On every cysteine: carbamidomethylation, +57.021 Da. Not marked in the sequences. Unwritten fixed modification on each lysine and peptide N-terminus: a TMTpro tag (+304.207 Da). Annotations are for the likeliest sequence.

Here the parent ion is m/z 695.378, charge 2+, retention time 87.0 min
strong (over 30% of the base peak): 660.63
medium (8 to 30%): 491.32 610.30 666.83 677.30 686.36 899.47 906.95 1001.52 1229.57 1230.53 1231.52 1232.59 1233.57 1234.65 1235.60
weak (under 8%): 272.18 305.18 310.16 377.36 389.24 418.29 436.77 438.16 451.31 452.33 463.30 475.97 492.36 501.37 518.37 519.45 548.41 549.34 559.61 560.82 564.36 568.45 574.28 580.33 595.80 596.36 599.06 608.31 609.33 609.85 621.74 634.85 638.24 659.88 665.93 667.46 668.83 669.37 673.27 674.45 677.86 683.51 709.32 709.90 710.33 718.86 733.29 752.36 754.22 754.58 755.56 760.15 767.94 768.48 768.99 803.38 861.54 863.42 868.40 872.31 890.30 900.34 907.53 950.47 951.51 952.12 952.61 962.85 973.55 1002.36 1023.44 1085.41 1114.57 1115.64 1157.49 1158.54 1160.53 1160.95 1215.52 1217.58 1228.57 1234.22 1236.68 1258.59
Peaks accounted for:
  389.24 y3
  463.30 a1
  491.32 b1
  492.36 b1 13C
  610.30 a2
  686.36 p-H2O++
  709.32 b3
  752.36 y6
  899.47 y7
  900.34 y7 13C
  1001.52 b5
  1002.36 b5 13C
  1114.57 b6
  1115.64 b6 13C
Best match: WFAYELTR 0.90
PTMs: only the fixed ones | Formula: C61[13C]7H97N13[15N]2O16 | Share of listed intensity explained: 16% | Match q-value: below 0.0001 | Protein match: Cytochrome (KY5_7180c, A0A291QKV5) | Species: Streptomyces formicae | Measured neutral mass: 1388.741 Da | Stretches of unproven order: Y4-E5, T7-R8

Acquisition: Sample from Streptomyces formicae. The sample: material: whole-cell biomass; medium: SFM agar; time: 5 days growth. Proteins were cut into peptides with trypsin. Fragmentation by CID; spectra measured on Orbitrap Eclipse. Fragment masses are of low resolution, good to about 0.5 m/z.